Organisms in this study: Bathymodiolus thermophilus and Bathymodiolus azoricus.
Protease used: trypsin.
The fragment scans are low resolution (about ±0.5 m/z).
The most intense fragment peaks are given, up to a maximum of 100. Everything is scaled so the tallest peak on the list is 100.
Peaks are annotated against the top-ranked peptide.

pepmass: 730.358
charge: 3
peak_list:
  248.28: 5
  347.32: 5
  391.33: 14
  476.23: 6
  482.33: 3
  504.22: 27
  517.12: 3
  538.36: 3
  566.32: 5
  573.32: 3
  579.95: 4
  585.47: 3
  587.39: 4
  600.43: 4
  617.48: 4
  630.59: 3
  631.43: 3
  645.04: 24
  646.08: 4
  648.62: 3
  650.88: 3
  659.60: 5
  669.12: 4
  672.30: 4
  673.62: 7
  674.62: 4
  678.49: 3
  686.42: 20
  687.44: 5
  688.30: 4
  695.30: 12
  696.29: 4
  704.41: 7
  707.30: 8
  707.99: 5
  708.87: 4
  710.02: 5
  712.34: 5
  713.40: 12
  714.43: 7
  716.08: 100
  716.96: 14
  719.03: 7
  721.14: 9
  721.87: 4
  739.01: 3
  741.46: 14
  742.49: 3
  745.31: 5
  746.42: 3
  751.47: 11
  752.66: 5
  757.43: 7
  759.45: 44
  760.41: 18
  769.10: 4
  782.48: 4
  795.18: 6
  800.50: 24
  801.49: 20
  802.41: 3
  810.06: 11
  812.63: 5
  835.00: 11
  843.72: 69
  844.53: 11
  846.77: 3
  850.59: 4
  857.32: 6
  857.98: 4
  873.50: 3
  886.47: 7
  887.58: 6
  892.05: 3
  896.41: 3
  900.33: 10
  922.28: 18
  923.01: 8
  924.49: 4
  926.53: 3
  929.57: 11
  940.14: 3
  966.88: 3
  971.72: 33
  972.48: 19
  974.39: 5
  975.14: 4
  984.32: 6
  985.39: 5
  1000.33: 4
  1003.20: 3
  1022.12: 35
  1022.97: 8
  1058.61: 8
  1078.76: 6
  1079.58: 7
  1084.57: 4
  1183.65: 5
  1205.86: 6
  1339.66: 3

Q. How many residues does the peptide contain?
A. Residue count: 19.

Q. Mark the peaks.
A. 716.08 = y12 2+ | 843.72 = y15 2+ | 759.45 = b7 | 971.72 = b17 2+ | 504.22 = b4 | 800.50 = y7 | 686.42 = y6 | 760.41 = b7 iso1 | 922.28 = b16 2+ | 741.46 = b7-H2O | 391.33 = b3 | 695.30 = b12 2+ | 929.57 = y8 | 751.47 = y13 2+ | 900.33 = y16 2+ | 1058.61 = y9 | 347.32 = y3 | 248.28 = y2 | 687.44 = y6 iso1 | 566.32 = b10 2+ | 782.48 = y7-H2O | 742.49 = b7-H2O iso1

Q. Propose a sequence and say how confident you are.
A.
1. M[Oxidation]GWLPSAPQFEENPLEVTK	very strong, 99%